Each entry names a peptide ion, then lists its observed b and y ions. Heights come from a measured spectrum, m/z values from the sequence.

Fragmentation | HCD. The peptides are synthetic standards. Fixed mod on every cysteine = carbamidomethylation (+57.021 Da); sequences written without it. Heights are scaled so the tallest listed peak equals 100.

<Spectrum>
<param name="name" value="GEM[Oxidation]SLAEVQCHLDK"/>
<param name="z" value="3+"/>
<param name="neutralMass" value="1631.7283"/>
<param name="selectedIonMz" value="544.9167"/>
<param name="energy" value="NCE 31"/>
<MZ>147.1128 187.0713 334.1067 375.2238 512.2827 899.4404</MZ>
<height>100 60 16 12 26 4</height>
<label>"y1+" "b2+" "b3+" "y3+" "y4+" "y7+"</label>
</Spectrum>

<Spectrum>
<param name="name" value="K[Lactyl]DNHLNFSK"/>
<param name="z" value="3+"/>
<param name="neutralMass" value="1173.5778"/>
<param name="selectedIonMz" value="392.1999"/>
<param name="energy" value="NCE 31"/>
<MZ>147.1128 234.1448 284.1297 304.6738 316.1503 340.6718 373.2032 381.2133 397.6932 430.1932 430.2247 471.2274 487.7382 495.2562 567.2521 608.3402 680.3362 745.3992 794.3792 941.4476</MZ>
<height>100 64 30 11 27 7 42 27 40 20 31 16 90 63 44 39 13 6 22 1</height>
<label>"y1+" "y2+" "b4++" "y5++" "b2+" "b5++" "y6++" "y3+" "b6++" "b3+" "y7++" "b7++" "y8++" "y4+" "b4+" "y5+" "b5+" "y6+" "b6+" "b7+"</label>
</Spectrum>

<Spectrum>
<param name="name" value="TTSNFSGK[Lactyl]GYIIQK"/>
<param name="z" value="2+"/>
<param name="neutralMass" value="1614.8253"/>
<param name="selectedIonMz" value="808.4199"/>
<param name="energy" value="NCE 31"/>
<MZ>147.1128 203.1026 275.1714 388.2554 404.1776 448.2114 501.3395 533.3006 551.2460 638.2780 664.4028 721.4243 735.3672 895.4156 921.5404 978.5618 1065.5939 1115.5004 1212.6624 1326.7052 1341.6685 1413.7373</MZ>
<height>100 29 24 52 58 3 16 59 14 9 8 31 17 3 8 31 69 7 26 8 17 21</height>
<label>"y1+" "b2+" "y2+" "y3+" "b4+" "b8++" "y4+" "y9++" "b5+" "b6+" "y5+" "y6+" "b13++" "b8+" "y7+" "y8+" "y9+" "b10+" "y10+" "y11+" "b12+" "y12+"</label>
</Spectrum>

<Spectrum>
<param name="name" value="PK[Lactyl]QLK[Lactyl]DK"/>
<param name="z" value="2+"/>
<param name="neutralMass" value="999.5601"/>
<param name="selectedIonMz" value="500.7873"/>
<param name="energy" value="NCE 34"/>
<MZ>147.1128 262.1397 298.1761 426.2347 462.2558 539.3188 575.3399 703.3985 903.5146</MZ>
<height>100 46 59 44 40 22 51 49 77</height>
<label>"y1+" "y2+" "b2+" "b3+" "y3+" "b4+" "y4+" "y5+" "y6+"</label>
</Spectrum>

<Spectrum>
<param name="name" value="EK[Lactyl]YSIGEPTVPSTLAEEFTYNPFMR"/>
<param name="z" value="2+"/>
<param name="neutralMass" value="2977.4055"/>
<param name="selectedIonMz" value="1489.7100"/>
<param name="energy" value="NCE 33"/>
<MZ>175.1190 330.1660 493.2293 550.2806 1075.5029 1404.6252 1802.8418</MZ>
<height>50 60 40 37 31 27 100</height>
<label>"y1+" "b2+" "b3+" "y4+" "y8+" "y11+" "y15+"</label>
</Spectrum>

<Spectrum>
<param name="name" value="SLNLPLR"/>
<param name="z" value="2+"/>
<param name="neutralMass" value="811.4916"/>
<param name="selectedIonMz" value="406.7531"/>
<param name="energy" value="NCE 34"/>
<MZ>175.1190 201.1234 249.6736 288.2030 385.2558 498.3398</MZ>
<height>43 1 1 5 100 59</height>
<label>"y1+" "b2+" "y4++" "y2+" "y3+" "y4+"</label>
</Spectrum>

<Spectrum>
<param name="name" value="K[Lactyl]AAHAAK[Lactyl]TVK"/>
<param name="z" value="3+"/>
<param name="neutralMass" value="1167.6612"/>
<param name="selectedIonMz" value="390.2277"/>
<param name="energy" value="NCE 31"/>
<MZ>147.1128 240.6319 246.1812 272.1605 274.1761 276.1505 309.6947 311.6690 343.1976 345.2133 347.2289 411.7271 413.7427 449.2613 462.2509 480.2565 484.7798 511.7851 547.3450 551.2936 618.3821 622.3307 689.4192 822.4468 826.4781 897.5153 923.4945</MZ>
<height>79 70 16 21 11 21 1 9 39 14 22 18 100 62 27 47 93 1 37 12 61 22 78 14 5 1 7</height>
<label>"y1+" "b4++" "y2+" "b2+" "y4++" "b5++" "y5++" "b6++" "b3+" "y6++" "y3+" "b7++" "y7++" "y8++" "b8++" "b4+" "y9++" "b9++" "y4+" "b5+" "y5+" "b6+" "y6+" "b7+" "y7+" "y8+" "b8+"</label>
</Spectrum>

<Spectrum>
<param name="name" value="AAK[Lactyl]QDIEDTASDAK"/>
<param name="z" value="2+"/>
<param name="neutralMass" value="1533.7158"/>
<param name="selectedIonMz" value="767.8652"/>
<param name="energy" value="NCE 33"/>
<MZ>143.0815 147.1128 218.1499 333.1768 343.1976 354.1639 420.2089 491.2460 586.2831 592.2937 696.8281 707.3206 836.3632 949.4473 1064.4742 1192.5328 1392.6489</MZ>
<height>7 44 47 14 100 4 22 25 11 30 17 34 64 43 99 62 7</height>
<label>"b2+" "y1+" "y2+" "y3+" "b3+" "y7++" "y4+" "y5+" "b5+" "y6+" "y12++" "y7+" "y8+" "y9+" "y10+" "y11+" "y12+"</label>
</Spectrum>

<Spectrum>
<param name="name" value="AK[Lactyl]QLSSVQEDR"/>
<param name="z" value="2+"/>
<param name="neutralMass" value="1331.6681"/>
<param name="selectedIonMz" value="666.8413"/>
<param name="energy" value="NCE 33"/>
<MZ>175.1190 272.1605 290.1459 400.2191 419.1885 513.3031 547.2471 646.3155 733.3475 820.3795 933.4636 1061.5222</MZ>
<height>26 65 9 30 8 6 15 13 29 84 97 100</height>
<label>"y1+" "b2+" "y2+" "b3+" "y3+" "b4+" "y4+" "y5+" "y6+" "y7+" "y8+" "y9+"</label>
</Spectrum>

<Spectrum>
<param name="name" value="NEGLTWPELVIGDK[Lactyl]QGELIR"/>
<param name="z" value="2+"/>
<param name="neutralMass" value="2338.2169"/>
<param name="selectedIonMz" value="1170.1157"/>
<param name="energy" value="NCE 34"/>
<MZ>175.1190 244.0928 301.1143 915.5258 1087.5742 1200.6583 1638.9061</MZ>
<height>40 33 26 18 55 39 100</height>
<label>"y1+" "b2+" "b3+" "y7+" "y9+" "y10+" "y14+"</label>
</Spectrum>

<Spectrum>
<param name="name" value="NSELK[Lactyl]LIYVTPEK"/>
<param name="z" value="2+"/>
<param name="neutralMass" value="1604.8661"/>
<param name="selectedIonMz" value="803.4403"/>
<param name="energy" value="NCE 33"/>
<MZ>147.1128 202.0822 276.1554 331.1248 373.2082 425.2395 444.2089 474.2558 573.3243 644.3250 736.3876 757.4091 849.4716 870.4931 962.5557 1033.5564 1162.6718 1275.7559 1404.7985</MZ>
<height>10 48 7 48 100 11 16 55 16 12 51 8 44 2 52 1 37 21 5</height>
<label>"y1+" "b2+" "y2+" "b3+" "y3+" "y7++" "b4+" "y4+" "y5+" "b5+" "y6+" "b6+" "y7+" "b7+" "y8+" "b8+" "y9+" "y10+" "y11+"</label>
</Spectrum>

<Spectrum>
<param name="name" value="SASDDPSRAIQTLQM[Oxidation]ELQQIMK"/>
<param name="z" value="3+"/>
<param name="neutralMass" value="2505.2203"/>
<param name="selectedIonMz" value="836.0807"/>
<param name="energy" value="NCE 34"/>
<MZ>147.1128 159.0764 278.1533 391.2374 519.2960 615.2914 647.3545 760.4386 809.3805 889.4811 1036.5166 1164.5752 1229.5757 1277.6592 1378.7069 1617.7537</MZ>
<height>100 69 68 34 49 25 30 23 35 36 65 74 69 43 55 40</height>
<label>"y1+" "b2+" "y2+" "y3+" "y4+" "b12++" "y5+" "y6+" "b15++" "y7+" "y8+" "y9+" "b12+" "y10+" "y11+" "b15+"</label>
</Spectrum>